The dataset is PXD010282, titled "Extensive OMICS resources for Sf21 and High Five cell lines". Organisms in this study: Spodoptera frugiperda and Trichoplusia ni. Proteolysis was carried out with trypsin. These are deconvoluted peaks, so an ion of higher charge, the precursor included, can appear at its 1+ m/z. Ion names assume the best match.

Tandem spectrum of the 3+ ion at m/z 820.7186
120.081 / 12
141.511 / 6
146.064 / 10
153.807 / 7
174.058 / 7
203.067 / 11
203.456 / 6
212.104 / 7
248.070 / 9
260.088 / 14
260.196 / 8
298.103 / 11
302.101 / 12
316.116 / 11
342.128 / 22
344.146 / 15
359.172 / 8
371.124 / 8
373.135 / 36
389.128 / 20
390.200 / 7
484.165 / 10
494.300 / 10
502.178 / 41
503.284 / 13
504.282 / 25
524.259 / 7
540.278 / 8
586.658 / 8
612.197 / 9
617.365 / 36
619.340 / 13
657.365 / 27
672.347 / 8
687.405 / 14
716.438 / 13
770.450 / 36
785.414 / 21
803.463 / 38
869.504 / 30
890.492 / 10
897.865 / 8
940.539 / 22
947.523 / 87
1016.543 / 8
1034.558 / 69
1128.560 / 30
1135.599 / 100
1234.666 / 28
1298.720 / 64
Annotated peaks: 260.196 [y2+], 494.300 [y4+], 657.365 [y5+], 770.450 [y6+], 869.504 [y7+], 940.539 [y8+], 1298.720 [y11+], 316.116 [b3+], 373.135 [b4+], 502.178 [b5+], 298.103 [b3-H2O+], 484.165 [b5-H2O+], 260.088 [internal-SDG], 302.101 [internal-DGE], 359.172 [internal-PNF], 120.081 [imm. F]
Top hit: (ac)-ASDGEISC(cam)ANDPNFAVIYSFLK
Match confidence: fairly confident, 90%
Calculated mass: 2459.1315 Da
Precursor mass error: +1.0 ppm
Intensity explained: 34%
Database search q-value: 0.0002
Observed mass: 2459.134 Da